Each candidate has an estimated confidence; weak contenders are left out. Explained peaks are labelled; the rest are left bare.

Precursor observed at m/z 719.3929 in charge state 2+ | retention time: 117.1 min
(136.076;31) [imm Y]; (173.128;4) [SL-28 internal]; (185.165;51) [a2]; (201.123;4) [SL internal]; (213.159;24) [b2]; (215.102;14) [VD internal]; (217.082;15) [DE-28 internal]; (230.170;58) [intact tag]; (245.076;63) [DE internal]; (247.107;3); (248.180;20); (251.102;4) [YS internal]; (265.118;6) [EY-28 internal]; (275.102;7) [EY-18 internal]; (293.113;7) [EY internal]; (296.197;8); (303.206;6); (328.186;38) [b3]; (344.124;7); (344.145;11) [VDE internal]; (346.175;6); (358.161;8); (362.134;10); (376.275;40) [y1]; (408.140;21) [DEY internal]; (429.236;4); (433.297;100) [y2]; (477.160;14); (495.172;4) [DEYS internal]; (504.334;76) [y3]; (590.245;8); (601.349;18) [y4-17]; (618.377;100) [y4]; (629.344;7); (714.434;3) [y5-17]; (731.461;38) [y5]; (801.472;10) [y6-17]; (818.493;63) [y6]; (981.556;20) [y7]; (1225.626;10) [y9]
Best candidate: LVDEYSLNAGK[TMT6plex]
Probability: 99%
Modified residues: a TMT 6/10/11-plex tag on K11; Explained intensity: 89%; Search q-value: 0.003; From protein: Hexokinase-1 (HK1, P19367); Protein positions: 728-738; Organism: Homo sapiens

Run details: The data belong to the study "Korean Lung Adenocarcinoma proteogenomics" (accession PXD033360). The sample was taken from Homo sapiens. Sample details: material: lung tissue; clinical group: never-smoker lung adenocarcinoma without EGFR or ALK alteration; extract: tryptic peptides, high-pH reversed-phase fraction, global proteome; fraction: 2. Proteins were subjected to digestion with trypsin. The peptide ions were fragmented by HCD; the mass spectrometer was Q Exactive.